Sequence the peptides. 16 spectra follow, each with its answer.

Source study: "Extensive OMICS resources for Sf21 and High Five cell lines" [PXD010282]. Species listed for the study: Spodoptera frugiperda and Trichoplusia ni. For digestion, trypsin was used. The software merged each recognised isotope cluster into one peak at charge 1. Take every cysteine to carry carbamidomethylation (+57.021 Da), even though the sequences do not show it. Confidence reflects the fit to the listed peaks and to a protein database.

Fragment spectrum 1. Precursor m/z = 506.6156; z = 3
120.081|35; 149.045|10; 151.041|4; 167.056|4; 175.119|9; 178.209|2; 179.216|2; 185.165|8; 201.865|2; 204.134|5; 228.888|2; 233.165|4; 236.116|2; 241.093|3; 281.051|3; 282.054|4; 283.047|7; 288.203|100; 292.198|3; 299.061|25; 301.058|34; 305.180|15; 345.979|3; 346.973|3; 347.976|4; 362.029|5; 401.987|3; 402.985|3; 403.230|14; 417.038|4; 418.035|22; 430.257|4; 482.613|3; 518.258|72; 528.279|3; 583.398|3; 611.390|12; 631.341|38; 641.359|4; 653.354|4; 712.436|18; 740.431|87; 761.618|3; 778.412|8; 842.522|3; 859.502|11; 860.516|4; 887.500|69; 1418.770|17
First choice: VLRLEEFIDDIR, almost certain
Peak assignments:
120.081|35 = imm F; 149.045|10 = unknown; 151.041|4 = unknown; 167.056|4 = unknown; 175.119|9 = y1; 178.209|2 = unknown; 179.216|2 = unknown; 185.165|8 = a2; 201.865|2 = unknown; 204.134|5 = unknown; 228.888|2 = unknown; 233.165|4 = b4-17^2+; 236.116|2 = unknown; 241.093|3 = unknown; 281.051|3 = unknown; 282.054|4 = unknown; 283.047|7 = unknown; 288.203|100 = y2; 292.198|3 = unknown; 299.061|25 = unknown; 301.058|34 = unknown; 305.180|15 = unknown; 345.979|3 = unknown; 346.973|3 = unknown; 347.976|4 = unknown; 362.029|5 = unknown; 401.987|3 = unknown; 402.985|3 = unknown; 403.230|14 = y3; 417.038|4 = unknown; 418.035|22 = unknown; 430.257|4 = unknown; 482.613|3 = unknown; 518.258|72 = y4; 528.279|3 = internal-RLEE; 583.398|3 = a5; 611.390|12 = b5; 631.341|38 = y5; 641.359|4 = unknown; 653.354|4 = unknown; 712.436|18 = a6; 740.431|87 = b6; 761.618|3 = unknown; 778.412|8 = y6; 842.522|3 = unknown; 859.502|11 = a7; 860.516|4 = unknown; 887.500|69 = b7; 1418.770|17 = y11

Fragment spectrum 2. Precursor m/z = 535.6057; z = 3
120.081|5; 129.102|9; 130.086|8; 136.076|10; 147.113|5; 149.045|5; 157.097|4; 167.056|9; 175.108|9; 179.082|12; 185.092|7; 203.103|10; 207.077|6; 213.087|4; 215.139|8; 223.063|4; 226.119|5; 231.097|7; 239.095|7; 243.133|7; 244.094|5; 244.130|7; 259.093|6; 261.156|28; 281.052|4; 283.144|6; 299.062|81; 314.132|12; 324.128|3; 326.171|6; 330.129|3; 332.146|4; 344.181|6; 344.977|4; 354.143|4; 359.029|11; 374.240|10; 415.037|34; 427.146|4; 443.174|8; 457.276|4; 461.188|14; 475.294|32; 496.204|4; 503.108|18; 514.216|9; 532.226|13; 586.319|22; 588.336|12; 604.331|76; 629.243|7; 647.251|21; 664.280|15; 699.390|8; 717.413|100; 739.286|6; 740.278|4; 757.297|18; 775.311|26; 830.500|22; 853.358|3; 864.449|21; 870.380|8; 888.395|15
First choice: TTEEADQLLETLNK, almost certain
Peak assignments:
120.081|5 = unknown; 129.102|9 = y1-18; 130.086|8 = y1-17; 136.076|10 = unknown; 147.113|5 = y1; 149.045|5 = unknown; 157.097|4 = unknown; 167.056|9 = unknown; 175.108|9 = a2; 179.082|12 = unknown; 185.092|7 = b2-18; 203.103|10 = b2; 207.077|6 = unknown; 213.087|4 = internal-TE-18; 215.139|8 = internal-TL; 223.063|4 = unknown; 226.119|5 = unknown; 231.097|7 = internal-TE; 239.095|7 = unknown; 243.133|7 = internal-LE; 244.094|5 = internal-DQ; 244.130|7 = y2-17; 259.093|6 = internal-EE; 261.156|28 = y2; 281.052|4 = unknown; 283.144|6 = unknown; 299.062|81 = unknown; 314.132|12 = b3-18; 324.128|3 = unknown; 326.171|6 = internal-LET-18; 330.129|3 = internal-EEA; 332.146|4 = b3; 344.181|6 = internal-LET; 344.977|4 = unknown; 354.143|4 = unknown; 359.029|11 = unknown; 374.240|10 = y3; 415.037|34 = unknown; 427.146|4 = unknown; 443.174|8 = b4-18; 457.276|4 = y4-18; 461.188|14 = b4; 475.294|32 = unknown; 496.204|4 = unknown; 503.108|18 = unknown; 514.216|9 = b5-18; 532.226|13 = b5; 586.319|22 = y5-18; 588.336|12 = unknown; 604.331|76 = y5; 629.243|7 = b6-18; 647.251|21 = b6; 664.280|15 = unknown; 699.390|8 = unknown; 717.413|100 = y6; 739.286|6 = unknown; 740.278|4 = unknown; 757.297|18 = b7-18; 775.311|26 = b7; 830.500|22 = y7; 853.358|3 = unknown; 864.449|21 = unknown; 870.380|8 = b8-18; 888.395|15 = b8

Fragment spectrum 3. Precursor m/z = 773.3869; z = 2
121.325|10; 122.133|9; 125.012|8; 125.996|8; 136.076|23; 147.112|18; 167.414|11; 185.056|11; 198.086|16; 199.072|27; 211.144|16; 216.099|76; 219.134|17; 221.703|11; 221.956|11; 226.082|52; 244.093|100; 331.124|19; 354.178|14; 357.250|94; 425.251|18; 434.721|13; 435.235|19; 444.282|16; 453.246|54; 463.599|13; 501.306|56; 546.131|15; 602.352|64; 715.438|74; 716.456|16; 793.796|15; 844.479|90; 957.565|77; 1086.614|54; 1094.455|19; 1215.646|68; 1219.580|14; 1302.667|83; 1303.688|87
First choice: NESEELELTGSPLK, almost certain
Peak assignments:
121.325|10 = unknown; 122.133|9 = unknown; 125.012|8 = unknown; 125.996|8 = unknown; 136.076|23 = unknown; 147.112|18 = y1; 167.414|11 = unknown; 185.056|11 = unknown; 198.086|16 = unknown; 199.072|27 = unknown; 211.144|16 = internal-PL; 216.099|76 = a2; 219.134|17 = unknown; 221.703|11 = unknown; 221.956|11 = unknown; 226.082|52 = b2-18; 244.093|100 = b2; 331.124|19 = b3; 354.178|14 = unknown; 357.250|94 = y3; 425.251|18 = unknown; 434.721|13 = unknown; 435.235|19 = unknown; 444.282|16 = y4; 453.246|54 = unknown; 463.599|13 = unknown; 501.306|56 = y5; 546.131|15 = unknown; 602.352|64 = y6; 715.438|74 = y7; 716.456|16 = unknown; 793.796|15 = unknown; 844.479|90 = y8; 957.565|77 = y9; 1086.614|54 = y10; 1094.455|19 = unknown; 1215.646|68 = y11; 1219.580|14 = unknown; 1302.667|83 = y12; 1303.688|87 = unknown

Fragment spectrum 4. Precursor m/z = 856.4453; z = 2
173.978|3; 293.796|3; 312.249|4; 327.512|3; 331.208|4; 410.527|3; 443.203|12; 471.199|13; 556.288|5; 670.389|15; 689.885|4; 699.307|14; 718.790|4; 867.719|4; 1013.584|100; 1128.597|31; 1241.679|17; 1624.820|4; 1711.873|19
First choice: GFEHLDPFVPIEVGR, highly likely
Peak assignments:
173.978|3 = unknown; 293.796|3 = unknown; 312.249|4 = unknown; 327.512|3 = unknown; 331.208|4 = y3; 410.527|3 = unknown; 443.203|12 = a4; 471.199|13 = b4; 556.288|5 = y10-17^2+; 670.389|15 = y6; 689.885|4 = y12^2+; 699.307|14 = b6; 718.790|4 = unknown; 867.719|4 = unknown; 1013.584|100 = y9; 1128.597|31 = y10; 1241.679|17 = y11; 1624.820|4 = unknown; 1711.873|19 = precursor

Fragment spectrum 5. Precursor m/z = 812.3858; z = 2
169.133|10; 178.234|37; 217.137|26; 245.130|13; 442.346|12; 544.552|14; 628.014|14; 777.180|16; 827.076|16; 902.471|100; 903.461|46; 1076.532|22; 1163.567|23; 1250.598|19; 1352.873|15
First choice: IMESSSSPGSASAGLSR, highly likely
Peak assignments:
169.133|10 = unknown; 178.234|37 = unknown; 217.137|26 = a2; 245.130|13 = b2; 442.346|12 = unknown; 544.552|14 = unknown; 628.014|14 = unknown; 777.180|16 = unknown; 827.076|16 = unknown; 902.471|100 = y10; 903.461|46 = unknown; 1076.532|22 = y12; 1163.567|23 = y13; 1250.598|19 = y14; 1352.873|15 = unknown

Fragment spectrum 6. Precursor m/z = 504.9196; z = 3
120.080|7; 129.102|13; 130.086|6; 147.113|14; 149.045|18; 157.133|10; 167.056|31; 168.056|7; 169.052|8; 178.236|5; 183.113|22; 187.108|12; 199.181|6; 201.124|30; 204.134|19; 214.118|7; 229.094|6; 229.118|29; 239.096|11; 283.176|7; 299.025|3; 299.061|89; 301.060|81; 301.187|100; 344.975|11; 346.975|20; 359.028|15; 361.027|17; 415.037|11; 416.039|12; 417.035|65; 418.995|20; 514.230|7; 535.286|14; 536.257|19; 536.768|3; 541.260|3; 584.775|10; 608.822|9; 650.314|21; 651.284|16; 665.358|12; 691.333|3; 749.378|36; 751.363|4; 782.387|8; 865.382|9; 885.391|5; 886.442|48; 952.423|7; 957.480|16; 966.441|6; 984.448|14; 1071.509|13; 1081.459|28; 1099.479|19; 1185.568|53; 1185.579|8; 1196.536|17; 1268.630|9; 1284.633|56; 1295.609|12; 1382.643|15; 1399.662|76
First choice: LDVNNAHVDSFPGK, almost certain
Peak assignments:
120.080|7 = imm F; 129.102|13 = y1-18; 130.086|6 = y1-17; 147.113|14 = y1; 149.045|18 = unknown; 157.133|10 = unknown; 167.056|31 = unknown; 168.056|7 = unknown; 169.052|8 = unknown; 178.236|5 = unknown; 183.113|22 = unknown; 187.108|12 = y2-17; 199.181|6 = unknown; 201.124|30 = a2; 204.134|19 = y2; 214.118|7 = internal-VN; 229.094|6 = internal-NN; 229.118|29 = b2; 239.096|11 = unknown; 283.176|7 = y3-18; 299.025|3 = unknown; 299.061|89 = unknown; 301.060|81 = unknown; 301.187|100 = y3; 344.975|11 = unknown; 346.975|20 = unknown; 359.028|15 = unknown; 361.027|17 = unknown; 415.037|11 = unknown; 416.039|12 = unknown; 417.035|65 = unknown; 418.995|20 = unknown; 514.230|7 = unknown; 535.286|14 = y5; 536.257|19 = unknown; 536.768|3 = unknown; 541.260|3 = unknown; 584.775|10 = y11-17^2+; 608.822|9 = unknown; 650.314|21 = y6; 651.284|16 = unknown; 665.358|12 = unknown; 691.333|3 = y13-18^2+; 749.378|36 = y7; 751.363|4 = unknown; 782.387|8 = unknown; 865.382|9 = unknown; 885.391|5 = unknown; 886.442|48 = y8; 952.423|7 = unknown; 957.480|16 = y9; 966.441|6 = unknown; 984.448|14 = unknown; 1071.509|13 = unknown; 1081.459|28 = unknown; 1099.479|19 = unknown; 1185.568|53 = y11; 1185.579|8 = unknown; 1196.536|17 = unknown; 1268.630|9 = unknown; 1284.633|56 = y12; 1295.609|12 = unknown; 1382.643|15 = y13-17; 1399.662|76 = y13

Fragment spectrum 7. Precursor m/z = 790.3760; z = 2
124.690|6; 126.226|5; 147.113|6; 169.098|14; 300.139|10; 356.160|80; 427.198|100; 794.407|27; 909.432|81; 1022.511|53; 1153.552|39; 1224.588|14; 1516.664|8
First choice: (-17.03)-QFPAMIDSFQDAVK, highly likely
Peak assignments:
124.690|6 = unknown; 126.226|5 = unknown; 147.113|6 = y1; 169.098|14 = internal-PA; 300.139|10 = internal-PAM; 356.160|80 = b3; 427.198|100 = b4; 794.407|27 = y7; 909.432|81 = y8; 1022.511|53 = y9; 1153.552|39 = y10; 1224.588|14 = y11; 1516.664|8 = unknown

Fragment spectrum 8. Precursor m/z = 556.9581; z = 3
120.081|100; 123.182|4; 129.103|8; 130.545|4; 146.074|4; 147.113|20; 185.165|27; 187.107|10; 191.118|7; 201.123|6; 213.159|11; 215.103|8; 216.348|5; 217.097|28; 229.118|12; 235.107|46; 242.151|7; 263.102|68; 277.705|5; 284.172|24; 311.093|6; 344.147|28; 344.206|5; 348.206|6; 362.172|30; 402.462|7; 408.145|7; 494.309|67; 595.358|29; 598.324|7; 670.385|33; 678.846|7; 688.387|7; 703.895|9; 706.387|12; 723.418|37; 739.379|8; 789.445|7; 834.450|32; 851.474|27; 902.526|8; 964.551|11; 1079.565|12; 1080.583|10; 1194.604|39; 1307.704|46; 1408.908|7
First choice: FDVLDDLQQTPLHK, almost certain
Peak assignments:
120.081|100 = imm F; 123.182|4 = unknown; 129.103|8 = y1-18; 130.545|4 = unknown; 146.074|4 = unknown; 147.113|20 = y1; 185.165|27 = internal-VL-28; 187.107|10 = internal-DV-28; 191.118|7 = unknown; 201.123|6 = internal-LD-28; 213.159|11 = internal-VL; 215.103|8 = internal-DV; 216.348|5 = unknown; 217.097|28 = unknown; 229.118|12 = internal-LD; 235.107|46 = a2; 242.151|7 = internal-LQ; 263.102|68 = b2; 277.705|5 = unknown; 284.172|24 = y2; 311.093|6 = unknown; 344.147|28 = internal-LDD; 344.206|5 = unknown; 348.206|6 = internal-PLH; 362.172|30 = b3; 402.462|7 = unknown; 408.145|7 = unknown; 494.309|67 = y4; 595.358|29 = y5; 598.324|7 = unknown; 670.385|33 = unknown; 678.846|7 = unknown; 688.387|7 = unknown; 703.895|9 = y12^2+; 706.387|12 = y6-17; 723.418|37 = y6; 739.379|8 = unknown; 789.445|7 = unknown; 834.450|32 = y7-17; 851.474|27 = y7; 902.526|8 = unknown; 964.551|11 = y8; 1079.565|12 = unknown; 1080.583|10 = unknown; 1194.604|39 = y10; 1307.704|46 = y11; 1408.908|7 = unknown

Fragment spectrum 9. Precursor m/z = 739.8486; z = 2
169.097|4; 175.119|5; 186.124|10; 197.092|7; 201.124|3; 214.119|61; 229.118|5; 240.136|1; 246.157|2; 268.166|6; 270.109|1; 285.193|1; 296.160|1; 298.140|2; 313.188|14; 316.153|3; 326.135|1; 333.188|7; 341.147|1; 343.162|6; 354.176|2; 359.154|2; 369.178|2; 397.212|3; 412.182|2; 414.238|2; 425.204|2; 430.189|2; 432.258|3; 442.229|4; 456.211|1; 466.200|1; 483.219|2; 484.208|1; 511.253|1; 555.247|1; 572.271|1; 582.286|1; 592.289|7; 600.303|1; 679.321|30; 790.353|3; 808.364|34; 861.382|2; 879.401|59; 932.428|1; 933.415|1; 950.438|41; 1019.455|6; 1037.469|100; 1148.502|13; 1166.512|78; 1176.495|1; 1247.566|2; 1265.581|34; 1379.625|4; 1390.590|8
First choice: VNVESAAESCVSAR, almost certain
Peak assignments:
169.097|4 = unknown; 175.119|5 = y1; 186.124|10 = a2; 197.092|7 = b2-17; 201.124|3 = internal-VE-28; 214.119|61 = b2; 229.118|5 = internal-VE; 240.136|1 = unknown; 246.157|2 = y2; 268.166|6 = unknown; 270.109|1 = unknown; 285.193|1 = a3; 296.160|1 = b3-17; 298.140|2 = internal-VES-18; 313.188|14 = b3; 316.153|3 = internal-VES; 326.135|1 = unknown; 333.188|7 = y3; 341.147|1 = unknown; 343.162|6 = internal-NVE; 354.176|2 = unknown; 359.154|2 = internal-ESAA; 369.178|2 = unknown; 397.212|3 = unknown; 412.182|2 = unknown; 414.238|2 = a4; 425.204|2 = b4-17; 430.189|2 = unknown; 432.258|3 = y4; 442.229|4 = b4; 456.211|1 = unknown; 466.200|1 = unknown; 483.219|2 = unknown; 484.208|1 = unknown; 511.253|1 = b5-18; 555.247|1 = unknown; 572.271|1 = unknown; 582.286|1 = b6-18; 592.289|7 = y5; 600.303|1 = b6; 679.321|30 = y6; 790.353|3 = y7-18; 808.364|34 = y7; 861.382|2 = y8-18; 879.401|59 = y8; 932.428|1 = y9-18; 933.415|1 = y9-17; 950.438|41 = y9; 1019.455|6 = y10-18; 1037.469|100 = y10; 1148.502|13 = y11-18; 1166.512|78 = y11; 1176.495|1 = unknown; 1247.566|2 = y12-18; 1265.581|34 = y12; 1379.625|4 = y13; 1390.590|8 = unknown

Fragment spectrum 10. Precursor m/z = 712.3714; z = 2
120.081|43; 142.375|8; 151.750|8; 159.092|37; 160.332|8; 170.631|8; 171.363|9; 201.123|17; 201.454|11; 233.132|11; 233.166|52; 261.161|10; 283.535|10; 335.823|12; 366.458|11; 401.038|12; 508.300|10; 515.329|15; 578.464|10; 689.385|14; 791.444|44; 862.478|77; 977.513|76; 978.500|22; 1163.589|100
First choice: FLWDAFEGGLLR, highly likely
Peak assignments:
120.081|43 = imm F; 142.375|8 = unknown; 151.750|8 = unknown; 159.092|37 = imm W; 160.332|8 = unknown; 170.631|8 = unknown; 171.363|9 = unknown; 201.123|17 = unknown; 201.454|11 = unknown; 233.132|11 = unknown; 233.166|52 = a2; 261.161|10 = b2; 283.535|10 = unknown; 335.823|12 = unknown; 366.458|11 = unknown; 401.038|12 = unknown; 508.300|10 = unknown; 515.329|15 = y5; 578.464|10 = unknown; 689.385|14 = unknown; 791.444|44 = y7; 862.478|77 = y8; 977.513|76 = y9; 978.500|22 = unknown; 1163.589|100 = y10

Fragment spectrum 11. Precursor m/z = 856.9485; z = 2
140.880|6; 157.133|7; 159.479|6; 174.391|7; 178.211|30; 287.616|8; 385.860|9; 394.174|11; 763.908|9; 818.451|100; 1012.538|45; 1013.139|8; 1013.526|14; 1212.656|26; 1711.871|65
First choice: WGGSLSIGHPFAATGVR, highly likely
Peak assignments:
140.880|6 = unknown; 157.133|7 = unknown; 159.479|6 = unknown; 174.391|7 = unknown; 178.211|30 = unknown; 287.616|8 = unknown; 385.860|9 = unknown; 394.174|11 = unknown; 763.908|9 = y16^2+; 818.451|100 = y8; 1012.538|45 = y10; 1013.139|8 = unknown; 1013.526|14 = unknown; 1212.656|26 = y12; 1711.871|65 = unknown

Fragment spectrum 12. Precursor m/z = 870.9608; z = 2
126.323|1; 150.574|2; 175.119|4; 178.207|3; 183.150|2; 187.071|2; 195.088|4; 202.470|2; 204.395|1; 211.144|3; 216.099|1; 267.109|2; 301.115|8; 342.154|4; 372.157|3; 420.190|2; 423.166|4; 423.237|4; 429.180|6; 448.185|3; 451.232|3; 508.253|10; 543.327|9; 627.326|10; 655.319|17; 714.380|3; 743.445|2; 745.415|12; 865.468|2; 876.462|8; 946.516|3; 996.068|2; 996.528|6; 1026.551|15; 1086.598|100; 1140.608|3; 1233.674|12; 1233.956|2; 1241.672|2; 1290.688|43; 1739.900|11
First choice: LAEHGFPIMPITASTR, highly likely
Peak assignments:
126.323|1 = unknown; 150.574|2 = unknown; 175.119|4 = y1; 178.207|3 = unknown; 183.150|2 = internal-PI-28; 187.071|2 = unknown; 195.088|4 = internal-HG; 202.470|2 = unknown; 204.395|1 = unknown; 211.144|3 = internal-PI; 216.099|1 = unknown; 267.109|2 = internal-EH; 301.115|8 = unknown; 342.154|4 = internal-HGF; 372.157|3 = unknown; 420.190|2 = unknown; 423.166|4 = unknown; 423.237|4 = a4; 429.180|6 = unknown; 448.185|3 = unknown; 451.232|3 = b4; 508.253|10 = b5; 543.327|9 = unknown; 627.326|10 = a6; 655.319|17 = b6; 714.380|3 = y13^2+; 743.445|2 = unknown; 745.415|12 = y7; 865.468|2 = b8; 876.462|8 = y8; 946.516|3 = unknown; 996.068|2 = unknown; 996.528|6 = unknown; 1026.551|15 = unknown; 1086.598|100 = y10; 1140.608|3 = unknown; 1233.674|12 = y11; 1233.956|2 = unknown; 1241.672|2 = unknown; 1290.688|43 = y12; 1739.900|11 = unknown

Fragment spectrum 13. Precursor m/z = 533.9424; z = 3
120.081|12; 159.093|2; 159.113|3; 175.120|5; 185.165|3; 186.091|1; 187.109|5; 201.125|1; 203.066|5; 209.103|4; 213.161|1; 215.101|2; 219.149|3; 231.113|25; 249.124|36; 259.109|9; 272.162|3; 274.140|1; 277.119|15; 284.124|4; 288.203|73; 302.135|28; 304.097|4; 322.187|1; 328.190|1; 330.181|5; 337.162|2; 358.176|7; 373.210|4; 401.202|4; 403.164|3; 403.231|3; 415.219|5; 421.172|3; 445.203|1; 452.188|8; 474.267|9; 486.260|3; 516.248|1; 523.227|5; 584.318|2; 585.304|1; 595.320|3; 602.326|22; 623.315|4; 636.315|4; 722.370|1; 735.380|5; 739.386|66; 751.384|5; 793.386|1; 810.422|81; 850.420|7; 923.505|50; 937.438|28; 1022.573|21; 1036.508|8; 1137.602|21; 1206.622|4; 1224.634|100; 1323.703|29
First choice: EFVSDVIAHQADLR, almost certain
Peak assignments:
120.081|12 = imm F; 159.093|2 = unknown; 159.113|3 = internal-VS-28; 175.120|5 = y1; 185.165|3 = internal-VI-28; 186.091|1 = unknown; 187.109|5 = internal-VS; 201.125|1 = unknown; 203.066|5 = internal-SD; 209.103|4 = internal-AH; 213.161|1 = internal-VI; 215.101|2 = internal-DV; 219.149|3 = unknown; 231.113|25 = unknown; 249.124|36 = a2; 259.109|9 = b2-18; 272.162|3 = unknown; 274.140|1 = unknown; 277.119|15 = b2; 284.124|4 = internal-VSD-18; 288.203|73 = y2; 302.135|28 = internal-VSD; 304.097|4 = unknown; 322.187|1 = internal-IAH; 328.190|1 = internal-DVI; 330.181|5 = unknown; 337.162|2 = internal-AHQ; 358.176|7 = b3-18; 373.210|4 = unknown; 401.202|4 = internal-VSDV; 403.164|3 = unknown; 403.231|3 = y3; 415.219|5 = internal-SDVI; 421.172|3 = unknown; 445.203|1 = unknown; 452.188|8 = internal-HQAD; 474.267|9 = y4; 486.260|3 = unknown; 516.248|1 = unknown; 523.227|5 = unknown; 584.318|2 = y5-18; 585.304|1 = y5-17; 595.320|3 = unknown; 602.326|22 = y5; 623.315|4 = unknown; 636.315|4 = unknown; 722.370|1 = unknown; 735.380|5 = unknown; 739.386|66 = y6; 751.384|5 = unknown; 793.386|1 = unknown; 810.422|81 = y7; 850.420|7 = unknown; 923.505|50 = y8; 937.438|28 = unknown; 1022.573|21 = y9; 1036.508|8 = unknown; 1137.602|21 = y10; 1206.622|4 = y11-18; 1224.634|100 = y11; 1323.703|29 = y12

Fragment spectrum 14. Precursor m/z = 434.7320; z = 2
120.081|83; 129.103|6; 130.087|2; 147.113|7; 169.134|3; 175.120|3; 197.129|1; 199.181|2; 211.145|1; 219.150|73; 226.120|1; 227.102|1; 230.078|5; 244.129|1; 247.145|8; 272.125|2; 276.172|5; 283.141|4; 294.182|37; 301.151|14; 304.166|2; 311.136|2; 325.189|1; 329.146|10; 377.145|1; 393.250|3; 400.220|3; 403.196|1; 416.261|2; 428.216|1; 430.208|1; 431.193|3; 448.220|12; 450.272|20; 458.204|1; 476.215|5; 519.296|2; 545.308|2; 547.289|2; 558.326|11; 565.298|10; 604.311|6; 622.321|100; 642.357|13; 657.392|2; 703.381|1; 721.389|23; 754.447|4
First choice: FVGDGVFK, almost certain
Peak assignments:
120.081|83 = imm F; 129.103|6 = y1-18; 130.087|2 = y1-17; 147.113|7 = y1; 169.134|3 = unknown; 175.120|3 = unknown; 197.129|1 = unknown; 199.181|2 = unknown; 211.145|1 = unknown; 219.150|73 = a2; 226.120|1 = unknown; 227.102|1 = unknown; 230.078|5 = internal-GDG; 244.129|1 = unknown; 247.145|8 = b2; 272.125|2 = internal-VGD; 276.172|5 = a3; 283.141|4 = unknown; 294.182|37 = y2; 301.151|14 = unknown; 304.166|2 = b3; 311.136|2 = unknown; 325.189|1 = unknown; 329.146|10 = internal-VGDG; 377.145|1 = unknown; 393.250|3 = y3; 400.220|3 = unknown; 403.196|1 = unknown; 416.261|2 = unknown; 428.216|1 = unknown; 430.208|1 = unknown; 431.193|3 = unknown; 448.220|12 = a5; 450.272|20 = y4; 458.204|1 = b5-18; 476.215|5 = b5; 519.296|2 = unknown; 545.308|2 = unknown; 547.289|2 = y5-18; 558.326|11 = unknown; 565.298|10 = y5; 604.311|6 = y6-18; 622.321|100 = y6; 642.357|13 = unknown; 657.392|2 = unknown; 703.381|1 = y7-18; 721.389|23 = y7; 754.447|4 = unknown

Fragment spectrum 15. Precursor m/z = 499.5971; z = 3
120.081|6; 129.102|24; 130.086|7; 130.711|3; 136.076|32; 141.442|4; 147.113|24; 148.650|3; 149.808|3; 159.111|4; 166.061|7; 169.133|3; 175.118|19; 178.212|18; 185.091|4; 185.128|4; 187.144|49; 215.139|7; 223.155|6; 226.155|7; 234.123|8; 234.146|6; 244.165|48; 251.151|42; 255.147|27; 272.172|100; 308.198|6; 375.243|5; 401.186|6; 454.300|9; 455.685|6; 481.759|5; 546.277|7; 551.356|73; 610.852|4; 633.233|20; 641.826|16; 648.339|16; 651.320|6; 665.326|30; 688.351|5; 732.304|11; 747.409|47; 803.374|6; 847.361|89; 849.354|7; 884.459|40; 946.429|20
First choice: TLMRDDDVPPLPK, almost certain
Peak assignments:
120.081|6 = unknown; 129.102|24 = y1-18; 130.086|7 = y1-17; 130.711|3 = unknown; 136.076|32 = unknown; 141.442|4 = unknown; 147.113|24 = y1; 148.650|3 = unknown; 149.808|3 = unknown; 159.111|4 = unknown; 166.061|7 = unknown; 169.133|3 = unknown; 175.118|19 = unknown; 178.212|18 = unknown; 185.091|4 = unknown; 185.128|4 = unknown; 187.144|49 = a2; 215.139|7 = b2; 223.155|6 = unknown; 226.155|7 = y2-18; 234.123|8 = unknown; 234.146|6 = unknown; 244.165|48 = y2; 251.151|42 = unknown; 255.147|27 = unknown; 272.172|100 = unknown; 308.198|6 = internal-PPL; 375.243|5 = unknown; 401.186|6 = unknown; 454.300|9 = y4; 455.685|6 = unknown; 481.759|5 = unknown; 546.277|7 = unknown; 551.356|73 = y5; 610.852|4 = unknown; 633.233|20 = unknown; 641.826|16 = y11^2+; 648.339|16 = unknown; 651.320|6 = unknown; 665.326|30 = unknown; 688.351|5 = unknown; 732.304|11 = unknown; 747.409|47 = unknown; 803.374|6 = unknown; 847.361|89 = b7; 849.354|7 = unknown; 884.459|40 = unknown; 946.429|20 = b8

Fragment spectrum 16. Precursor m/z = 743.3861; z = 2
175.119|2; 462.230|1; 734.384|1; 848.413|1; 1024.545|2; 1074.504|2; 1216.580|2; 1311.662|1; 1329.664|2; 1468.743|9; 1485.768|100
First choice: RLAAPETVGESAER, highly likely
Peak assignments:
175.119|2 = y1; 462.230|1 = y4; 734.384|1 = precursor-18^2+; 848.413|1 = y8; 1024.545|2 = b10; 1074.504|2 = y10; 1216.580|2 = y12; 1311.662|1 = b13; 1329.664|2 = y13; 1468.743|9 = unknown; 1485.768|100 = precursor